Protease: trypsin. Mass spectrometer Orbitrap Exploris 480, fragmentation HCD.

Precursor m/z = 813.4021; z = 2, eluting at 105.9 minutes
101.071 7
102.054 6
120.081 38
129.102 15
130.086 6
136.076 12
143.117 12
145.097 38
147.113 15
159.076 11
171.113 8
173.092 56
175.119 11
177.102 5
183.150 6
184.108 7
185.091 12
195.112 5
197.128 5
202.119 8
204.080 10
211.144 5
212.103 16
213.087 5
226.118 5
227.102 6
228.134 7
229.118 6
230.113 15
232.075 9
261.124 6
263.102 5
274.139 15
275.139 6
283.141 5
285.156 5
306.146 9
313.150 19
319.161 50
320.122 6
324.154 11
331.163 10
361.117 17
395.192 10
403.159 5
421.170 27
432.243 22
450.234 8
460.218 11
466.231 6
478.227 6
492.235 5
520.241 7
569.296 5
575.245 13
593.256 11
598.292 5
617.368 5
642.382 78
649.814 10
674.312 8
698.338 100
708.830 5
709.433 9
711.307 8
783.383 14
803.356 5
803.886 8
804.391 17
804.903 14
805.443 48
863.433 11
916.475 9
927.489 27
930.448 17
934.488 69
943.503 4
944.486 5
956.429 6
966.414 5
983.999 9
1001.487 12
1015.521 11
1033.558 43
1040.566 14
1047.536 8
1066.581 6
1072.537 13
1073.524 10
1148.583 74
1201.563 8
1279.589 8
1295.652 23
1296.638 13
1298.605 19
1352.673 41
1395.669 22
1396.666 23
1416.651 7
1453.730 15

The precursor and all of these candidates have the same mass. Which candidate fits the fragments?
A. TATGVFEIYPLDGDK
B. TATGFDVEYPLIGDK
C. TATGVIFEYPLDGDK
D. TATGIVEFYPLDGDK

B
b and y ion matches: 8 for A, 16 for B, 8 for C and 8 for D.

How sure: 0.99
Marked peaks: 642.382 = y(6); 1148.583 = y(10); 934.488 = y(8); 173.092 = b(2); 319.161 = y(3); 805.443 = y(7); 1033.558 = y(9); 1352.673 = y(12); 145.097 = a(2); 120.081 = Imm-F; 421.170 = internal TGFD; 1295.652 = y(11); 432.243 = y(4); 313.150 = b(4)-18; 212.103 = internal ATG-18; 230.113 = internal ATG; 147.113 = y(1); 1453.730 = y(13); 129.102 = y(1)-18; 274.139 = b(3); 575.245 = b(6)-18; 143.117 = internal IG-28; 136.076 = Imm-Y; 593.256 = b(6); 460.218 = b(5)-18; 159.076 = internal TG; 331.163 = b(4); 916.475 = y(8)-18; 306.146 = internal TGF; 674.312 = b(7)-18; 171.113 = internal IG; 450.234 = a(5); 261.124 = internal YP; 183.150 = internal PL-28; 229.118 = internal VE; 130.086 = y(1)-17; 478.227 = b(5); 102.054 = Imm-E; 320.122 = internal GFD; 803.356 = b(8)-18; 211.144 = internal PL; 966.414 = b(9)-18; 263.102 = internal FD